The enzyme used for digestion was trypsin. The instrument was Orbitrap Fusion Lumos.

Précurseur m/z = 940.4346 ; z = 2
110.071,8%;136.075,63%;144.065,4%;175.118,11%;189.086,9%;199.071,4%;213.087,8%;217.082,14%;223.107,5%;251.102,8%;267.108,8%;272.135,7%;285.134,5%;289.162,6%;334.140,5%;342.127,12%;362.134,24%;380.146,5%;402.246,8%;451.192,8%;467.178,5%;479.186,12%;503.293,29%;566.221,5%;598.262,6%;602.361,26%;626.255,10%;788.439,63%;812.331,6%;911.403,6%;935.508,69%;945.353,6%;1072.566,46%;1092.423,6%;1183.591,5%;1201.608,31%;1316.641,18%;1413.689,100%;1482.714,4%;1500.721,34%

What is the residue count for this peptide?
15 amino acid residues.

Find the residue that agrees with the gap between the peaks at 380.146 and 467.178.
Gap: 87.032 | Match: serine (S) | Residue mass: 87.032

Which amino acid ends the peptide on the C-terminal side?
Arginine [R].

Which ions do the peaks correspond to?
mz,ion
110.07,immonium H
136.08,immonium Y
175.12,y1+
189.09,a2+
199.07,b2-H2O+
213.09,internal PD
217.08,b2+
223.11,internal YS-CO
251.10,internal YS
267.11,internal EH
272.14,y2-NH3+
285.13,internal HF
289.16,y2+
342.13,internal PDE
362.13,b3-H2O+
380.15,b3+
402.25,y3+
467.18,b4+
479.19,internal PDEH
503.29,y4+
602.36,y5+
626.26,internal PDEHF
788.44,y6+
812.33,internal PDEHFW
935.51,y7+
945.35,b8+
1072.57,y8+
1092.42,b9+
1183.59,y9-H2O+
1201.61,y9+
1316.64,y10+
1413.69,y11+
1482.71,y12-H2O+
1500.72,y12+

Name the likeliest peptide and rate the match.
* DTYSPDEHFWVTLNR | 99%

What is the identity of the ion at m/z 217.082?
The peak at m/z 217.082 belongs to b2+, i.e. the first 2 residues (DT), charge 1+.

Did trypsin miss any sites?
Missed sites: 0.

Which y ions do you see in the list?
y1, y2, y3, y4, y5, y6, y7, y8, y9, y10, y11 and y12.

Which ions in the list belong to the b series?
b2, b3, b4, b8 and b9.